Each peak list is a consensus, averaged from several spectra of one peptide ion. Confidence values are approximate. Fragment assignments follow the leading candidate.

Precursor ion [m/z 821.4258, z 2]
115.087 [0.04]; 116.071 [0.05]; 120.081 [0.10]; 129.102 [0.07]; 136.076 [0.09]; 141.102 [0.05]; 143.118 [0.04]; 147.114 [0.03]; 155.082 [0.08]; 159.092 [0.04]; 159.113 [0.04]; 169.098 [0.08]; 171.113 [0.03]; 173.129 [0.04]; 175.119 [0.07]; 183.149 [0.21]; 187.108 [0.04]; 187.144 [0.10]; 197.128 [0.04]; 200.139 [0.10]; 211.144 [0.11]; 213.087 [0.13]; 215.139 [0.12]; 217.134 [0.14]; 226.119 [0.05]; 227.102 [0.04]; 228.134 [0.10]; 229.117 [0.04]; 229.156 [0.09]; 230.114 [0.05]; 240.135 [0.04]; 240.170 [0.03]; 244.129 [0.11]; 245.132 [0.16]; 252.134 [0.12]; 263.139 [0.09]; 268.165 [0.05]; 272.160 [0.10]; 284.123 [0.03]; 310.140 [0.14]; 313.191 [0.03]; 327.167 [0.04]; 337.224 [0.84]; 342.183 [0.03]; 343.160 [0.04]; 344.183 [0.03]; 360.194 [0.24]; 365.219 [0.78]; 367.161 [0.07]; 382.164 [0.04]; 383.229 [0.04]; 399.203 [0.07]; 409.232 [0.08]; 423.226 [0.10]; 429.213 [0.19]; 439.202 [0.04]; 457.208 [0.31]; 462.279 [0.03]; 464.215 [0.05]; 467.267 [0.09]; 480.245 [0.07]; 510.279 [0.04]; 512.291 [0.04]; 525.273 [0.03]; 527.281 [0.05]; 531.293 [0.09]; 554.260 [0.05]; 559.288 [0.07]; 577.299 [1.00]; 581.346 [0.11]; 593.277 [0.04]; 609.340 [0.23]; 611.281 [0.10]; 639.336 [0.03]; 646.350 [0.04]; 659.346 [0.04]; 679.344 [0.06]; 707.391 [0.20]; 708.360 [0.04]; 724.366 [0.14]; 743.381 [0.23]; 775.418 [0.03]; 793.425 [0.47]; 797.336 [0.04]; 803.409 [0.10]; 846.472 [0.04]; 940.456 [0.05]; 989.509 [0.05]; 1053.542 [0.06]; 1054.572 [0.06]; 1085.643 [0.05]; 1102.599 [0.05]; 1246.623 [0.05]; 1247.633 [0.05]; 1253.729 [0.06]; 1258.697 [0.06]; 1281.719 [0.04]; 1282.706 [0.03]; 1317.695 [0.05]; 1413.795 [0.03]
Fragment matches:
| m/z | ion |
|---|---|
| 147.114 | y(1) |
| 646.350 | y(5) |
| 846.472 | y(7) |
| 1246.623 | y(11) |
| 1317.695 | y(12) |
| 659.346 | y(12)²⁺ |
| 743.381 | y(14)²⁺ |
| 129.102 | a(2) |
| 1247.633 | y(11) isotope |
ID: GVPAAGDEVTVVRDEK, probable, 90%
PTMs: none | Theoretical neutral mass: 1640.8370 Da | Explained intensity: 6% | Taxon: Escherichia coli | Order not shown by the fragments: G1-V2, P3-A4, G6-V9, T10-V11, V12-E15

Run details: The sample was obtained from Escherichia coli. The technique used to fragment the peptides was HCD.